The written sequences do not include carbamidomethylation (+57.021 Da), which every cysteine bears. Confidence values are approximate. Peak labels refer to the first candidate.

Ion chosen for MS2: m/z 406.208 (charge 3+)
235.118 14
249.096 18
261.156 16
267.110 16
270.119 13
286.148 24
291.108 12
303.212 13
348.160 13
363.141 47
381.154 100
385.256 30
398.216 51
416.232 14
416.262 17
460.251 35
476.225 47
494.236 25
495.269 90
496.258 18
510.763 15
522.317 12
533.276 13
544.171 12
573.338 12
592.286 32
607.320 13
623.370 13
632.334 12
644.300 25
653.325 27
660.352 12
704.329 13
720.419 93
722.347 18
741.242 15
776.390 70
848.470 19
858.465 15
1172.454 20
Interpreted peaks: 261.156 = y2 | 398.216 = y3 | 495.269 = y4 | 267.110 = b2 | 381.154 = b3 | 494.236 = b4 | 607.320 = b5 | 722.347 = b6 | 592.286 = y5-H2O | 249.096 = b2-H2O | 363.141 = b3-H2O | 476.225 = b4-H2O | 235.118 = int(PH)
Match: EHNLLDPHNK (confident)
PTMs: none | Elemental formula: C52H81N17O17 | Calculated mass: 1215.5996 Da | Matched intensity: 45% | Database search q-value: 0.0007 | Neutral mass: 1215.602 Da | Residues whose order the peaks leave open: E1-H2, N9-K10

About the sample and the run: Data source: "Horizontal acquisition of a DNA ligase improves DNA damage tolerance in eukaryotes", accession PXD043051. Biological source: Adineta vaga. Protease used: trypsin. Spectra were acquired on timsTOF Pro.